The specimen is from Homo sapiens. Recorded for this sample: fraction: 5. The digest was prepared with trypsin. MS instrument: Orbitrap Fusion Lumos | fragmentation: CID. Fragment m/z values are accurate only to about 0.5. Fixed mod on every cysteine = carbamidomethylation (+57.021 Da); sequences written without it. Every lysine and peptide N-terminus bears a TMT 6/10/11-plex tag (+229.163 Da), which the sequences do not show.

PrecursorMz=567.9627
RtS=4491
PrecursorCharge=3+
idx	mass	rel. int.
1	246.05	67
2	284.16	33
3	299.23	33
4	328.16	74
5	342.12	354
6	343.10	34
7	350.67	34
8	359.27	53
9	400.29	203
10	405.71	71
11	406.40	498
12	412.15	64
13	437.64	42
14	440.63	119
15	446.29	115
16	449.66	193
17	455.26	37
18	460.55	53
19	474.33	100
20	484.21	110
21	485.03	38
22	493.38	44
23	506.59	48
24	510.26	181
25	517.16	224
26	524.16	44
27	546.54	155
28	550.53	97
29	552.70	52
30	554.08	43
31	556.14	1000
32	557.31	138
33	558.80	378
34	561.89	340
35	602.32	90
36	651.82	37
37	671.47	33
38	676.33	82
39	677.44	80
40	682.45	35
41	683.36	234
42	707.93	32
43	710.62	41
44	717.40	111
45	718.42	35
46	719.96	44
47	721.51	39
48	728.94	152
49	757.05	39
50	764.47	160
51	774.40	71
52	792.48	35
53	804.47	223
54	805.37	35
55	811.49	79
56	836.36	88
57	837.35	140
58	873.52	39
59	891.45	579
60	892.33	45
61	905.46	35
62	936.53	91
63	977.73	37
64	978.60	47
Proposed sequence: GLPWQSSDQDIAR (0.99)
PTMs: only the fixed ones
Formula: C71[13C]4H117N20[15N]O24
Mass error: -1.3 ppm
Intensity explained: 45%
Bond coverage: 9 of 12
Protein match: Epithelial splicing regulatory protein 1 (ESRP1, Q6NXG1)
Species: Homo sapiens
Precursor neutral mass: 1700.866 Da
Order taken from the database: G1-L2, P3-W4, D10-I11
Explained peaks: b(2)+ = 400.29 | b(5)++ = 406.40 | y(8)++ = 446.29 | b(6)++ = 449.66 | y(4)+ = 474.33 | b(7)-H2O++ = 484.21 | b(7)++ = 493.38 | y(9)++ = 510.26 | precursor-H2O+++ = 561.89 | y(5)+ = 602.32 | y(11)++ = 651.82 | b(4)+ = 683.36 | y(6)+ = 717.40 | y(6)+ isotope = 718.42 | b(11)++ = 728.94 | b(12)++ = 764.47 | y(7)+ = 804.47 | y(7)+ isotope = 805.37 | b(5)+ = 811.49 | y(8)+ = 891.45 | y(8)+ isotope = 892.33